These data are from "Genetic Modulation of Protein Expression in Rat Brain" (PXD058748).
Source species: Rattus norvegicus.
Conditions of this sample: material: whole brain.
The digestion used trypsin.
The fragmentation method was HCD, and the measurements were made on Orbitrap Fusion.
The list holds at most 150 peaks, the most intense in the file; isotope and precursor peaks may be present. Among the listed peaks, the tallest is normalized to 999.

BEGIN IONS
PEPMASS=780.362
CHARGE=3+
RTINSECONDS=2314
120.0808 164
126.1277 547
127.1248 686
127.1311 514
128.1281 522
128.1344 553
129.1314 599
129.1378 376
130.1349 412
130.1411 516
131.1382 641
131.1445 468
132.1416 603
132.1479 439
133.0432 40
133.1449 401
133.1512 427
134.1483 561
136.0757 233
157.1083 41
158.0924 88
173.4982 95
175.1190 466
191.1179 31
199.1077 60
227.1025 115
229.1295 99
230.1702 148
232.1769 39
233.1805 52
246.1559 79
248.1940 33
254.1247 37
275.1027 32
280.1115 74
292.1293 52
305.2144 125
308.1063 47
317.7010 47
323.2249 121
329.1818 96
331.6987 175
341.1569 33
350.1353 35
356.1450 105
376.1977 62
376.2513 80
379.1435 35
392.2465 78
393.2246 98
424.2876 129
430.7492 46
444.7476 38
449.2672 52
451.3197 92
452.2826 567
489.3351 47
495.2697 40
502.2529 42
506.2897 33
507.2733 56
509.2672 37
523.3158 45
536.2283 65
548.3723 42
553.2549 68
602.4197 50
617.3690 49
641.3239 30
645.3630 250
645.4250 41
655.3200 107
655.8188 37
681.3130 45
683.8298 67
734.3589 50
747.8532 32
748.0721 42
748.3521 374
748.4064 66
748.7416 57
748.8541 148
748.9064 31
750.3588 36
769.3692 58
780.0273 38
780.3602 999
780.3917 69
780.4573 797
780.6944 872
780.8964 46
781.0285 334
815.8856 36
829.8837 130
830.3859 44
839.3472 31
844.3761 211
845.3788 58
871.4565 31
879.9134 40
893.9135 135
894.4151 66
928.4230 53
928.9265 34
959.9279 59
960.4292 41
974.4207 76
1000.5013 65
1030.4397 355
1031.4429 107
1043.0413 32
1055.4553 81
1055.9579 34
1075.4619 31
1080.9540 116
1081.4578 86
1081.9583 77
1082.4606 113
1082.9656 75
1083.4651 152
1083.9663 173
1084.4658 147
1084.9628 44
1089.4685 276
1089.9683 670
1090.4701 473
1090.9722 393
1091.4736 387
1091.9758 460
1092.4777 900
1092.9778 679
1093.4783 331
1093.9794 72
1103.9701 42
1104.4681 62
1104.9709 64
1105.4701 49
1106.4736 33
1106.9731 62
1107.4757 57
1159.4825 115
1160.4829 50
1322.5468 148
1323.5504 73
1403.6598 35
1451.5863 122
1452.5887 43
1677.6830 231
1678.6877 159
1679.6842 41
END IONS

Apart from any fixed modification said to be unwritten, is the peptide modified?
Yes. Modification(s): a TMTpro tag on the N-terminus and carbamidomethylation on C14.

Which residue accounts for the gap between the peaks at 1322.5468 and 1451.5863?
Delta = 129.0395; match: glutamate (E) (residue mass 129.0426).

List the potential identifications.
1) [TMTpro]-SGGRPEEYEGEYQC[Carbamidomethyl]FAR [99%]

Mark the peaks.
immonium F at 120.0808, reporter ion at 126.1277, reporter ion at 127.1248, reporter ion at 127.1311, reporter ion at 128.1281, reporter ion at 128.1344, reporter ion at 129.1314, reporter ion at 129.1378, reporter ion at 130.1349, reporter ion at 130.1411, reporter ion at 131.1382, reporter ion at 131.1445, reporter ion at 132.1416, reporter ion at 132.1479, immonium C(cam) at 133.0432, reporter ion at 133.1449, reporter ion at 133.1512, reporter ion at 134.1483, immonium Y at 136.0757, y1-H2O at 157.1083, y1-NH3 at 158.0924, y1 at 175.1190, PE-CO internal at 199.1077, PE internal at 227.1025, y2-NH3 at 229.1295, y2 at 246.1559, C[Carbamidomethyl]F-CO internal at 280.1115, YQ internal at 292.1293, tag ion at 305.2144, C[Carbamidomethyl]F internal at 308.1063, b4++ at 331.6987, y5++ at 341.1569, YEG internal at 350.1353, PEE internal at 356.1450, y3-NH3 at 376.1977, C[Carbamidomethyl]FA internal at 379.1435, b1 at 392.2465, y3 at 393.2246, b6++ at 444.7476, b2 at 449.2672, b3 at 506.2897, b7++ at 509.2672, y4-NH3 at 536.2283, y4 at 553.2549, b4-NH3 at 645.3630, b9++ at 655.3200, b9++ iso1 at 655.8188, y5 at 681.3130, b10++ at 683.8298, b11++ at 748.3521, b11++ iso1 at 748.8541, p+++ at 780.3602, p+++ iso1 at 780.6944, p+++ iso2 at 781.0285, b12++ at 829.8837, b12++ iso1 at 830.3859, y13++ at 839.3472, y6 at 844.3761, y6 iso1 at 845.3788, b6-NH3 at 871.4565, b13++ at 893.9135, b13++ iso1 at 894.4151, y16++ at 974.4207, b7-NH3 at 1000.5013, y8 at 1030.4397, y8 iso1 at 1031.4429, y9 at 1159.4825, y9 iso1 at 1160.4829, y10 at 1322.5468, y10 iso1 at 1323.5504, y11 at 1451.5863, y11 iso1 at 1452.5887, y13 at 1677.6830, y13 iso1 at 1678.6877, y13 iso2 at 1679.6842

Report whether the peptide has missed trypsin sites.
Missed sites: 0.

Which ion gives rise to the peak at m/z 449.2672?
At m/z 449.2672: b2, corresponding to the first 2 residues (SG), charge 1+.